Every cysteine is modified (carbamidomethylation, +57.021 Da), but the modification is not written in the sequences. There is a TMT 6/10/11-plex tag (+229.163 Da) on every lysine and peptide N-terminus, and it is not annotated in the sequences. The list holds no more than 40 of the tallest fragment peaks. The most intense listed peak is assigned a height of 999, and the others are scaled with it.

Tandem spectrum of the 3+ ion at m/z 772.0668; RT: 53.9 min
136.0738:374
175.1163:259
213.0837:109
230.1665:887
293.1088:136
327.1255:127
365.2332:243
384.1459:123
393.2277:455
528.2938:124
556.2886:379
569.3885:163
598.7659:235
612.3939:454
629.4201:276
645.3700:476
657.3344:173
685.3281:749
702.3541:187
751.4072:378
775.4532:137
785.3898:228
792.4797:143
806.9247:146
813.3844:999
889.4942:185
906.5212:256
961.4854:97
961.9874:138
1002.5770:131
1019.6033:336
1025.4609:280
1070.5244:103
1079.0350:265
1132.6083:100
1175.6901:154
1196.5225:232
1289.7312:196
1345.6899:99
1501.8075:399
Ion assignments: 175.12 y1 +R | 629.42 y3 +PK | 792.48 y4 +Y | 906.52 y5 +N | 1019.60 y6 +L | 1175.69 y8 +GV | 1289.73 y9 +N | 645.37 y9^2 | 1501.81 y11 +PD | 751.41 y11^2 | 961.49 y14^2 +YEQ | 393.23 b1 +Y | 556.29 b2 +Y | 685.33 b3 +E | 813.38 b4 +Q | 1025.46 b6 +PD | 1196.52 b8 +NG | 612.39 y3-17 | 775.45 y4-17 | 889.49 y5-17 | 1002.58 y6-17 | 806.92 y12-17^2 | 365.23 a1 | 528.29 a2 | 657.33 a3 | 785.39 a4 | 213.08 internal PD | 293.11 internal YE | 327.13 internal PDN | 384.15 internal PDNG | 136.07 imm(Y) | 230.17 intact tag | 961.99 y14^2 M+1
Suggested sequence: YYEQPDNGVLNYPKR (confidence 0.99)
Mods: only the fixed ones | Intensity explained: 89% | Cleavages seen: 12 of 14 | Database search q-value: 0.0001 | Source protein: Sodium/potassium-transporting ATPase subunit beta-2 (Atp1b2, P14231) | Observed mass: 2313.179 Da | Residues whose order the peaks leave open: P5-D6, P13-K14

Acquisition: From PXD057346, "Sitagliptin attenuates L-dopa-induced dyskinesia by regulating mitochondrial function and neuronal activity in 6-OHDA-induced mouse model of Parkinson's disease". Species sampled: Mus musculus. The proteins were cleaved with trypsin. The mass spectrometer used was Orbitrap Exploris 240, with HCD as the fragmentation method.